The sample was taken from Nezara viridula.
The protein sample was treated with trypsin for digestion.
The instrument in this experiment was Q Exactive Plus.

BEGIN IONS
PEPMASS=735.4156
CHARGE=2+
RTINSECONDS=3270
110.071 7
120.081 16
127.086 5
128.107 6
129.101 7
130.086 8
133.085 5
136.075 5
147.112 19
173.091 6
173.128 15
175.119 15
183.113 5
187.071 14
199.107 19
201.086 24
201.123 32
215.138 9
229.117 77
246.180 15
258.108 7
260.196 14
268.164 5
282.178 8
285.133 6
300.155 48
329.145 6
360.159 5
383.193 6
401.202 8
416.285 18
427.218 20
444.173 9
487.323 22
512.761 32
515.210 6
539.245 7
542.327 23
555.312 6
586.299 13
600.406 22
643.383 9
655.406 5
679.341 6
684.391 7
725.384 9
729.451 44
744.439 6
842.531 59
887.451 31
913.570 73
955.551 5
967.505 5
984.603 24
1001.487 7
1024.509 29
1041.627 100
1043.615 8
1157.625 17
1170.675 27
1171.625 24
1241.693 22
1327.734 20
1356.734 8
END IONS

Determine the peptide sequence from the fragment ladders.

The neutral mass of the precursor (m/z 735.4156, 2+) is 1468.817 Da.

From a start of water plus a proton (19.018), the y ions read from the C-terminal end:
y1 147.112: +128.094 = K
y2 246.180: +99.068 = V
y4 416.285: +170.105 = tentatively A + V, or G + L/I, order unknown
y5 487.323: +71.038 = A
y6 600.406: +113.083 = L/I
y7 729.451: +129.045 = E
y8 842.531: +113.080 = L/I
y9 913.570: +71.039 = A
y10 984.603: +71.033 = A
y11 1041.627: +57.024 = G
y12 1170.675: +129.048 = E
y13 1241.693: +71.018 = A
y14 1356.734: +115.041 = D
Remainder from the last y ion to MH+: 113.09 = L/I

b series | from N-terminus | start H+ (1.007):
b2 229.117: +228.110 = tentatively D + L/I, or E + V, or M + P, order unknown
b3 300.155: +71.038 = A

What the steps support is LDAEGAALELA[170.105 Da]VK; they leave the rest open. Read L as L or I.

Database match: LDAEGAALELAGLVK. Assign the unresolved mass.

- GL: calculated 170.106, observed 170.105
Whole peptide: calculated 1468.814 Da, measured 1468.817.

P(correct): 99%
What each peak is:
- y1-H2O, 129.101
- y1-NH3, 130.086
- y1, 147.112
- internal AE-CO, 173.091
- internal DA, 187.071
- internal AE, 201.086
- a2, 201.123
- b2, 229.117
- y2, 246.180
- internal AEG, 258.108
- b3, 300.155
- internal AEGA, 329.145
- y4, 416.285
- y5, 487.323
- b6-H2O, 539.245
- y6, 600.406
- y7, 729.451
- y8, 842.531
- y9, 913.570
- y10, 984.603
- y11, 1041.627
- y12, 1170.675
- y13, 1241.693
- y14, 1356.734